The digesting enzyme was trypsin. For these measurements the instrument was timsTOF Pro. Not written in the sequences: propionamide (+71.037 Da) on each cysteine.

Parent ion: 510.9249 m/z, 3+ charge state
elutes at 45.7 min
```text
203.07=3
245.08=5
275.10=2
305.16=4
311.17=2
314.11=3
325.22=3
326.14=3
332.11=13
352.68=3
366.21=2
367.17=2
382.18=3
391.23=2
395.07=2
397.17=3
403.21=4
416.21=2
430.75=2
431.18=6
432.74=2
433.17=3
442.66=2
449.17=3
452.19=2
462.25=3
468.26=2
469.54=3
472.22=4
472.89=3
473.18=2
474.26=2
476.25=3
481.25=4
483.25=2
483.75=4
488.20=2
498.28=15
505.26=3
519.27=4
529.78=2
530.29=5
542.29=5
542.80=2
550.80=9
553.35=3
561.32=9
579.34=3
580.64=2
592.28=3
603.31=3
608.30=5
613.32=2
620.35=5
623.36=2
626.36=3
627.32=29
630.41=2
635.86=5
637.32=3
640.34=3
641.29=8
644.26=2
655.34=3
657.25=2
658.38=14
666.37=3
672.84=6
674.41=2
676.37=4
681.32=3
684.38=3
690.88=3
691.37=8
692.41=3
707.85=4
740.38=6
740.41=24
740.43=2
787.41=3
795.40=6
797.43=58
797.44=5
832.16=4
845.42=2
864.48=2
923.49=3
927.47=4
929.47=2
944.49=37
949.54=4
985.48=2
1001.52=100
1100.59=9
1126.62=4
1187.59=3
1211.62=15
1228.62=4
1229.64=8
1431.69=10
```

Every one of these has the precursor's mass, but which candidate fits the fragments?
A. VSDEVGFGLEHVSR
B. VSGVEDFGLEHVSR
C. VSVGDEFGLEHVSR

A, peptide VSDEVGFGLEHVSR.

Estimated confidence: 99%
Annotated peaks: {"int(DE)": 245.08, "y5-H2O(2+)": 305.16, "int(SDE)": 332.11, "b4": 431.18, "y4-NH3": 481.25, "y4": 498.28, "y10-NH3(2+)": 542.29, "y10(2+)": 550.80, "y5": 627.32, "y12(2+)": 672.84, "y13-NH3(2+)": 707.85, "y6": 740.41, "y7": 797.43, "y8-NH3": 927.47, "y8": 944.49, "y9": 1001.52, "y10": 1100.59, "y11-H2O": 1211.62, "y11": 1229.64, "y13": 1431.69}